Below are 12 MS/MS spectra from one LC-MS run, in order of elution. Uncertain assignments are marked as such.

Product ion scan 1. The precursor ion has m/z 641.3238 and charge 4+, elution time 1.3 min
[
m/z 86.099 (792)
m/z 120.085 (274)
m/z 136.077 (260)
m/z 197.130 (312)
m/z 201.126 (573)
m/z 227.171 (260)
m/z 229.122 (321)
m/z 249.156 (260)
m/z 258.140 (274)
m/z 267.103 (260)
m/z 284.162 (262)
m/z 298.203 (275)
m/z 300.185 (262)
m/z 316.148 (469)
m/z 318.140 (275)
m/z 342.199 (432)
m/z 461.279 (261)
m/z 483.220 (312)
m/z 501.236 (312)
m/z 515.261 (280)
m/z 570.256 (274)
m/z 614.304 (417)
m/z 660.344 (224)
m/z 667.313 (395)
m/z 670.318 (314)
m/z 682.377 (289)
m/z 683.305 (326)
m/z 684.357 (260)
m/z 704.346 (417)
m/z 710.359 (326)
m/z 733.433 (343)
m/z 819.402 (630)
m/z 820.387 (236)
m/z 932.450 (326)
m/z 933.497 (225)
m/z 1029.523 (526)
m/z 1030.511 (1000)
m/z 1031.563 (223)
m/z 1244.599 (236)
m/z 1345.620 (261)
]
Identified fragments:
ion	m/z
y4	461.279
y6	704.346
y8	932.450
y9	1029.523
y9++	515.261
y11	1244.599
b3	258.140
b5	501.236
b6	614.304
b5-H2O	483.220
internal SID	316.148
internal IDL	342.199
immonium Y	136.077
Assignment: SGIENISIDLIYNTPLDNENSLK (0.90)
Bond coverage: 8 of 22

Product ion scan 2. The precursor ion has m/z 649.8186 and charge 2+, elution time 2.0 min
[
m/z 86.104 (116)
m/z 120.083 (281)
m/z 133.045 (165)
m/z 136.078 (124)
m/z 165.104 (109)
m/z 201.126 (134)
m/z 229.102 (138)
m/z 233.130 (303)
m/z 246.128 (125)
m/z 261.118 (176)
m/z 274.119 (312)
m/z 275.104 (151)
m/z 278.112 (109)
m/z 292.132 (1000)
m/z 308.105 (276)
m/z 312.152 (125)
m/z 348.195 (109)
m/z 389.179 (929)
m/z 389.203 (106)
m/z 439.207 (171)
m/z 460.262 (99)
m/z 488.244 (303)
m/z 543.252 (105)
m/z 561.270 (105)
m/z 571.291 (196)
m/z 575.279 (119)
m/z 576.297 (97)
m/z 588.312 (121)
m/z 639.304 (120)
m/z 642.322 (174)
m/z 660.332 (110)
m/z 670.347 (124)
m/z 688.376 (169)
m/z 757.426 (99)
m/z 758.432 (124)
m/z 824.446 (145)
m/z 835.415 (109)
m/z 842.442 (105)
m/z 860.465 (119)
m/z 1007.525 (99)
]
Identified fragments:
ion	m/z
y2	292.132
y3	439.207
b5	561.270
b6	660.332
b8	860.465
b9	1007.525
b5-H2O	543.252
b6-H2O	642.322
b8-H2O	842.442
internal SLF	348.195
immonium F	120.083
immonium C(cam)	133.045
immonium Y	136.078
Assignment: TAPYQVSLFC[Carbamidomethyl]L (0.90)
Bond coverage: 4 of 10

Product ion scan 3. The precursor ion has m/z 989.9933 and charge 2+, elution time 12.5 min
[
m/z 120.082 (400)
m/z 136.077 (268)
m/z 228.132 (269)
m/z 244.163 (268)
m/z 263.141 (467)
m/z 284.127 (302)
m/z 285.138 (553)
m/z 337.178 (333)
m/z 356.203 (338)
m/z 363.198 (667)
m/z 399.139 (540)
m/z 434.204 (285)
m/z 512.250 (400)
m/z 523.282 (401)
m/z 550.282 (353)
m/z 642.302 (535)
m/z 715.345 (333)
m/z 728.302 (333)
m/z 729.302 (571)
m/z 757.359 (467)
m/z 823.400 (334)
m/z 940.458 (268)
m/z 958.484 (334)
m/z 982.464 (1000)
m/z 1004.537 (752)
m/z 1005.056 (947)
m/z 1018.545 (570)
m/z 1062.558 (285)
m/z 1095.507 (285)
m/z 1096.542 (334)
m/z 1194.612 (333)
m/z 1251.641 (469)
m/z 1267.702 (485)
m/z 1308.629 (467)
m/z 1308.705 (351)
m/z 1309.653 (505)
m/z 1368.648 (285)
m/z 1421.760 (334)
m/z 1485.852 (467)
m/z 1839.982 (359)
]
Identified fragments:
ion	m/z
y3	363.198
y9	982.464
y11	1194.612
y12	1251.641
y13	1308.629
y14	1421.760
immonium Y	136.077
Assignment: GWTVNLGGVLGGQVYDSTR (0.90)
Bond coverage: 6 of 18

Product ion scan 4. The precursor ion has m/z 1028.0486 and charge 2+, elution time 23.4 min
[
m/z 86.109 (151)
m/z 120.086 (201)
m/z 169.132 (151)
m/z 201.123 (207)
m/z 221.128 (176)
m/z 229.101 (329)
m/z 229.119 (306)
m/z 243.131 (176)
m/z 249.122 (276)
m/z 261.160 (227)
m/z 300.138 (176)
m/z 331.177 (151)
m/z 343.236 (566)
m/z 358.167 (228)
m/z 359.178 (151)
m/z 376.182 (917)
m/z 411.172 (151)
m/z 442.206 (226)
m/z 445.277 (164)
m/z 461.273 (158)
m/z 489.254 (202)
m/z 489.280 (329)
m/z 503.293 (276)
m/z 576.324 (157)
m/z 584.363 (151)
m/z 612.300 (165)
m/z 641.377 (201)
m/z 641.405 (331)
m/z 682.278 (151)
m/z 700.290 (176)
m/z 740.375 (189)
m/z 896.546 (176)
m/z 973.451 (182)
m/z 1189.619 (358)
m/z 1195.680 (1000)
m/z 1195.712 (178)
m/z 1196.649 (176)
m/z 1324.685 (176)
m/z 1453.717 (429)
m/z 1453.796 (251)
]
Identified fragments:
ion	m/z
y3	343.236
y7	641.405
y10	896.546
y13	1195.680
y15	1453.796
b2	229.119
b3	376.182
b4	489.280
b14-H2O	1453.717
a2	201.123
internal PM	229.101
internal FL	261.160
internal PMA	300.138
Assignment: EVFLIEEPMAAAIGAGLPVK (0.90)
Bond coverage: 8 of 19

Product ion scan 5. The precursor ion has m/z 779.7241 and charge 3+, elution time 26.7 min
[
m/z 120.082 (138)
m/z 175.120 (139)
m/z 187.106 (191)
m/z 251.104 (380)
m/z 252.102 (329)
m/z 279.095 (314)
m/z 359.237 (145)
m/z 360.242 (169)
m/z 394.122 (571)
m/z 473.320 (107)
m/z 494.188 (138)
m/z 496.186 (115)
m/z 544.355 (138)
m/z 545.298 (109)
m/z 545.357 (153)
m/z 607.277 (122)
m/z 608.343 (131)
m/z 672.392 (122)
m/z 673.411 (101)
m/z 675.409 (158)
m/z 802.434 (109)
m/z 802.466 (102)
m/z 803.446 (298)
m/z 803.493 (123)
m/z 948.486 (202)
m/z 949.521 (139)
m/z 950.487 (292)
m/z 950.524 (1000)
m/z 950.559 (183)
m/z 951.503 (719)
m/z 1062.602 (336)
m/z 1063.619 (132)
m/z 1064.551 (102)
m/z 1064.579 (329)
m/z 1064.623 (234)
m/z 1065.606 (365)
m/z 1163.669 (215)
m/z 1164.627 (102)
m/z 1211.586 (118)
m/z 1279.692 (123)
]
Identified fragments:
ion	m/z
y5	608.343
y8	950.487
y9	1064.551
y10	1211.586
b5	545.298
immonium F	120.082
Assignment: GLFNLPVGNVDFNENVYNALK (0.90)
Bond coverage: 5 of 20

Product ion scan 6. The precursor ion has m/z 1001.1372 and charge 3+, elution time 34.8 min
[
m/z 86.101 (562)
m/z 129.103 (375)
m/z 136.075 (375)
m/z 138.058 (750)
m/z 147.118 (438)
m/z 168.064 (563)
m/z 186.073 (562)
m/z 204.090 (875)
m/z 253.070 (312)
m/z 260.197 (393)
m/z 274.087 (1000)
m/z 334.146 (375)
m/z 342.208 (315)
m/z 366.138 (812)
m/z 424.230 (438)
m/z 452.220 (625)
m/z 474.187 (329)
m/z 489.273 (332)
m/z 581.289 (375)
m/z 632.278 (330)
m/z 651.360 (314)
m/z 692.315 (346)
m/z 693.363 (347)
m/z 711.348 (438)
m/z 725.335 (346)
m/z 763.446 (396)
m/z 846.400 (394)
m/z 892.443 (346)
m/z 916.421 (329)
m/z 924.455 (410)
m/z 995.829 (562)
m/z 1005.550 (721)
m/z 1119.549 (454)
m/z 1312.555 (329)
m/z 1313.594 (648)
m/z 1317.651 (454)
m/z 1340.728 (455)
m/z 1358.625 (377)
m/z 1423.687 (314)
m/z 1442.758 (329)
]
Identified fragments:
ion	m/z
y2	260.197
y7	763.446
y9	1005.550
b5	452.220
b7	693.363
b14++	725.335
b16++	846.400
y13-H2O++	711.348
b18-H2O++	916.421
a2	129.103
a5	424.230
internal FDLL	489.273
Assignment: GVSAHQITTGEAC[Carbamidomethyl]HLEASM[Oxidation]IEGAFDLLK (0.90)
Bond coverage: 7 of 27

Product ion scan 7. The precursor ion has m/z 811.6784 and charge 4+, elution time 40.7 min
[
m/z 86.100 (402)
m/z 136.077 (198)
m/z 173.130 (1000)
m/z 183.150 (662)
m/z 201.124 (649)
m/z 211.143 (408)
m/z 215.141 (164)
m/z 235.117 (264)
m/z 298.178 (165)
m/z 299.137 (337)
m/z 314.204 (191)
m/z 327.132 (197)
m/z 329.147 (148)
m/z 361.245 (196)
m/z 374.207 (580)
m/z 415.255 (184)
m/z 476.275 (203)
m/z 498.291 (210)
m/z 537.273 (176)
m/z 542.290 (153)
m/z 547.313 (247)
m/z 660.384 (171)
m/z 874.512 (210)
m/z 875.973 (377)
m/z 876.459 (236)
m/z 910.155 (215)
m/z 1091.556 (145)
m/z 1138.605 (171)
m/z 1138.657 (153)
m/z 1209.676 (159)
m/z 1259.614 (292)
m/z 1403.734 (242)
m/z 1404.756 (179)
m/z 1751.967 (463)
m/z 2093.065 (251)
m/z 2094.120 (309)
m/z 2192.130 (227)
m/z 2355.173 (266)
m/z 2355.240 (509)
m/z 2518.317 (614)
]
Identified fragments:
ion	m/z
y3	361.245
y4	476.275
y5	547.313
y6	660.384
y8	874.512
y10	1138.657
y11	1209.676
y13	1403.734
y16++	875.973
y19	2093.065
y20	2192.130
y21	2355.240
y22	2518.317
y24+++	910.155
b2	201.124
b3	314.204
b4	415.255
b5-H2O	498.291
a2	173.130
internal PI-CO	183.150
internal PI	211.143
internal IT	215.141
internal PH	235.117
internal YY-CO	299.137
internal YY	327.132
internal VND	329.147
internal PIY	374.207
internal PIYY	537.273
immonium Y	136.077
Assignment: SLITTPIYYVNDIPHIGHAYTTLIADTLK (0.99)
Bond coverage: 17 of 28

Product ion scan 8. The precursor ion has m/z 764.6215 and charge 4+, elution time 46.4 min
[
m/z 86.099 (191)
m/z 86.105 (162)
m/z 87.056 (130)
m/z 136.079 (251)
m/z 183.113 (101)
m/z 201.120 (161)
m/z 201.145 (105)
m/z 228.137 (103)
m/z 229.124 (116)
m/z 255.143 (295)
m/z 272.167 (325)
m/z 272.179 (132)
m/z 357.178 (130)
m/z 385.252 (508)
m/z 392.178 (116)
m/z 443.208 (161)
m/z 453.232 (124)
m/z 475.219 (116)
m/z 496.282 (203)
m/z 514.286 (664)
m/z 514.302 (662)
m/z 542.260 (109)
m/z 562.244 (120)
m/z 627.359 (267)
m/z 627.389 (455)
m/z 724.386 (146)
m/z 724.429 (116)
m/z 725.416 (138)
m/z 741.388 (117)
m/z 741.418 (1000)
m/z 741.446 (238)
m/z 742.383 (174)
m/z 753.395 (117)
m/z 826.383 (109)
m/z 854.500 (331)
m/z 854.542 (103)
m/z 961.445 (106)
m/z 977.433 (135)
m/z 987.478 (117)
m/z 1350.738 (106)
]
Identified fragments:
ion	m/z
y2	272.167
y3	385.252
y6	741.418
y7	854.500
b3	392.178
y2-NH3	255.143
y4-H2O	496.282
y6-NH3	724.386
y12-NH3	1350.738
b4-H2O	475.219
b5-H2O	562.244
a2	201.120
Assignment: LDYTSSTSNNYAYAHAVETLLNLEIPR (0.90)
Bond coverage: 5 of 26

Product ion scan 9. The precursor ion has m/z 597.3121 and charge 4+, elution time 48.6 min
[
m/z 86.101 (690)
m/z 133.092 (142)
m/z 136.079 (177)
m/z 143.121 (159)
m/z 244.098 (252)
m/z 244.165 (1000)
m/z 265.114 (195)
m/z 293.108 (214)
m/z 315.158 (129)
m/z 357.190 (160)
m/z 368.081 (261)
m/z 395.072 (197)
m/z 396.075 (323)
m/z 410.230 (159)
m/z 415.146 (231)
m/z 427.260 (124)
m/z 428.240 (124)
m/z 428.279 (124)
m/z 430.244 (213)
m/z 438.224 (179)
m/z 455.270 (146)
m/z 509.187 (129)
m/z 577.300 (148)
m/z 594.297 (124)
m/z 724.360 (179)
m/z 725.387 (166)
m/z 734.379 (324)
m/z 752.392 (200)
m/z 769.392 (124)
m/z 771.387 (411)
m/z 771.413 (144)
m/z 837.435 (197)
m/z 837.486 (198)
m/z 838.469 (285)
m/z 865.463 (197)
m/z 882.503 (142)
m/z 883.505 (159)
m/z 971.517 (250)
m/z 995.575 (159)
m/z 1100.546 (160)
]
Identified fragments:
ion	m/z
y2	244.165
y4	428.279
y8	883.505
b5	455.270
b9	882.503
b10	995.575
b8-NH3	752.392
b9-NH3	865.463
internal YEES	509.187
Assignment: GLGNILSNIIYEESLNNNAIPK (0.90)
Bond coverage: 6 of 21

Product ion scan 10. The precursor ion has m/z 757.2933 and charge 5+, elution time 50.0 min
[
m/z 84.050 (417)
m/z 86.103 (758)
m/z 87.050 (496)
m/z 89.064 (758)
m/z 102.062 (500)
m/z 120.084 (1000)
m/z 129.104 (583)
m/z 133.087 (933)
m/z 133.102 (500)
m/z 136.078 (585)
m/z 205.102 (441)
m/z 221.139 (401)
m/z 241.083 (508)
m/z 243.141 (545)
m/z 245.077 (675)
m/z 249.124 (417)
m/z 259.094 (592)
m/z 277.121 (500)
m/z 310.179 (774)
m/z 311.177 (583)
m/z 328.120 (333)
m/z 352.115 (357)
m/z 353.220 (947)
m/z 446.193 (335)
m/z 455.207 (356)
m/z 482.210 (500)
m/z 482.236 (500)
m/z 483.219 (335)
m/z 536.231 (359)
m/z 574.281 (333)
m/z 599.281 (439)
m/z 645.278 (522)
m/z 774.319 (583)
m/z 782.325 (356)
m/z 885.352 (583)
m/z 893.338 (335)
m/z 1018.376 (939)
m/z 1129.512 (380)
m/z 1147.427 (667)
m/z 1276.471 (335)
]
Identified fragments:
ion	m/z
y5	645.278
y6	774.319
y9	1147.427
y10	1276.471
y7-H2O	885.352
internal KDYE	536.231
Assignment: MKDYEDELEDFEEEELEGFEEEDEEYGDYK (0.60); alternatively something else (0.40)

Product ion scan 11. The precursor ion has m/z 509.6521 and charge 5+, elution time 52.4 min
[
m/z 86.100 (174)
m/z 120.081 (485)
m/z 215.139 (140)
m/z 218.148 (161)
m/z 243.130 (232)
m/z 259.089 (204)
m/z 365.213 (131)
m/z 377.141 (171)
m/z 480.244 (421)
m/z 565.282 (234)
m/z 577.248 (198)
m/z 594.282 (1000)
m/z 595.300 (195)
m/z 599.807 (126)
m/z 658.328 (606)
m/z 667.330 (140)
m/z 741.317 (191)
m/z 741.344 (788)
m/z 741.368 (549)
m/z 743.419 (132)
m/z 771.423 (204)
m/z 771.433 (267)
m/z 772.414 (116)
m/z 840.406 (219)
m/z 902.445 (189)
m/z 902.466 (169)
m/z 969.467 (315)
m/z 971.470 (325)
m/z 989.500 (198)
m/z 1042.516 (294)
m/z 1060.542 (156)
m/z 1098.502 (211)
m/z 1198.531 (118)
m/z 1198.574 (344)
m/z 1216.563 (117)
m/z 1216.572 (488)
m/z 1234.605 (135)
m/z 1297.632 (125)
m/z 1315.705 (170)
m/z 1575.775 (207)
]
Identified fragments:
ion	m/z
y2	218.148
y3	365.213
y4	480.244
y5	594.282
y6	741.368
y8	969.467
y9	1098.502
b7	771.423
b8	902.466
b9	989.500
b10	1060.542
b12	1234.605
b13++	667.330
b15	1575.775
b9-H2O	971.470
b10-H2O	1042.516
b11-H2O++	565.282
b12-H2O	1216.572
b13-H2O++	658.328
internal EE	259.089
immonium F	120.081
Assignment: AQLHHAIMSASSVIEEVFNDFAK (0.99)
Bond coverage: 13 of 22

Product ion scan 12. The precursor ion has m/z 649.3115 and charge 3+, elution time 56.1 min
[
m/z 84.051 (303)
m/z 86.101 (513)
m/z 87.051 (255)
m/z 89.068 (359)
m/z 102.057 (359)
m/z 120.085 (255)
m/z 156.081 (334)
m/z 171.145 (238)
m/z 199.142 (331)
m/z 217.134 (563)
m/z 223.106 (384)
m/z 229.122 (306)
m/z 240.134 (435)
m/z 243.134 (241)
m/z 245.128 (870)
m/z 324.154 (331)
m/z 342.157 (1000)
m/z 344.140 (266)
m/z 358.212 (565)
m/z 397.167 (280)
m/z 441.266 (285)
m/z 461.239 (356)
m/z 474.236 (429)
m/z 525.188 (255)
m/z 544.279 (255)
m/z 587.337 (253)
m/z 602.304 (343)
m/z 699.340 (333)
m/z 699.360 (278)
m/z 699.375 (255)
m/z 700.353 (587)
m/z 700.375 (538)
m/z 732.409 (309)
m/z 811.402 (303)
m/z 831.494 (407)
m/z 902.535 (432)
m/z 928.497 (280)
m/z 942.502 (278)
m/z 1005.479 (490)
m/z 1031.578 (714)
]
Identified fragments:
ion	m/z
y2	342.157
y4	602.304
y5	699.360
b2	199.142
b4	461.239
Assignment: VVFDLNDSEVEPFLWH (0.90)
Bond coverage: 5 of 15

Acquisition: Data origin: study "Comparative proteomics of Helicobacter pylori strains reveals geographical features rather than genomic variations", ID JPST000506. Conditions of this sample: organism: Helicobacter pylori. The enzyme used for digestion was trypsin.